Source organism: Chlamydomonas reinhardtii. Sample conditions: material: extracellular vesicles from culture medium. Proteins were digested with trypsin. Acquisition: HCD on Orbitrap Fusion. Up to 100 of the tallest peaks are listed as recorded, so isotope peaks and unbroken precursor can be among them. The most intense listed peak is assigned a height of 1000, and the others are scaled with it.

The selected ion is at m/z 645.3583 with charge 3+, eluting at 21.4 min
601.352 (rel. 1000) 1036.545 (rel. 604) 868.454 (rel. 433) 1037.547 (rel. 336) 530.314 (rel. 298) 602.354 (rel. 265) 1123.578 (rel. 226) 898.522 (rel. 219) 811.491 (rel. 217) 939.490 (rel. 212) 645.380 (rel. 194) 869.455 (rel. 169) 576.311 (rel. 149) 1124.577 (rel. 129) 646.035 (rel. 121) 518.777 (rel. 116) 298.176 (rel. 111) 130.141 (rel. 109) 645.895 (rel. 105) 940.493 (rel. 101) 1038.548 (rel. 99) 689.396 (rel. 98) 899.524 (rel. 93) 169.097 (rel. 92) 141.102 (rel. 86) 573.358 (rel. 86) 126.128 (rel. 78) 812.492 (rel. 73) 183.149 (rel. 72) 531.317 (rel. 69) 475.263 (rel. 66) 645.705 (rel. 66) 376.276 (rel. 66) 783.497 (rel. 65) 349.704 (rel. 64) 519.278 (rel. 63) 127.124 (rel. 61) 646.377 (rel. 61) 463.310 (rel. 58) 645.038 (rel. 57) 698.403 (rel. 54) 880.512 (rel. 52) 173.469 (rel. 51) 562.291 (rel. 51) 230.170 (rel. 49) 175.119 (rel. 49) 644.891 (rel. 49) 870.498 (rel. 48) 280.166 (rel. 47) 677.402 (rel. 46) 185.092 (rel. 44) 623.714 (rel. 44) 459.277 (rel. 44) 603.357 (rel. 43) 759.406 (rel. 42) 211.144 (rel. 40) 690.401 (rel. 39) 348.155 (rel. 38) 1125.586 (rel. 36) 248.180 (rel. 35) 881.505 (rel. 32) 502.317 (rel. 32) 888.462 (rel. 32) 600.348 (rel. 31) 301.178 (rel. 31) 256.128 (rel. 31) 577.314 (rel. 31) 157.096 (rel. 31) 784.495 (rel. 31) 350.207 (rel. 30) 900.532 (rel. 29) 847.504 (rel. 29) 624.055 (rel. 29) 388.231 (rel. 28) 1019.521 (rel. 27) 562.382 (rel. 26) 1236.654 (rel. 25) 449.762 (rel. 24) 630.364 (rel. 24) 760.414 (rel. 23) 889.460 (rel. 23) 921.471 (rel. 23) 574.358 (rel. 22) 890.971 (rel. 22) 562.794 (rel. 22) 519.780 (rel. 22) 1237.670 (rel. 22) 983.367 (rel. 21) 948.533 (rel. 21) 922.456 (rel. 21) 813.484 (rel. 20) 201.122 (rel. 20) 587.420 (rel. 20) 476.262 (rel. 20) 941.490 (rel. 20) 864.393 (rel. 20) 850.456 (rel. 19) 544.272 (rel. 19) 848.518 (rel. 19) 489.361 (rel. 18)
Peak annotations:
mz,ion
130.141,tag reporter
126.128,tag reporter
376.276,y1
127.124,tag reporter
463.310,y2
230.170,cleaved tag
677.402,y4
759.406,b5
888.462,b6
847.504,y6
562.382,y3
630.364,b4
760.414,b5 iso1
889.460,b6 iso1
First choice: [TMT6plex]-ISAEEEQAGLDVSK[TMT6plex]
Confidence: fairly high, 90%
Monoisotopic mass: 1933.0410 Da
Error: +6.2 ppm
Stretches of unproven order: I1-E4, Q7-A8, G9-L10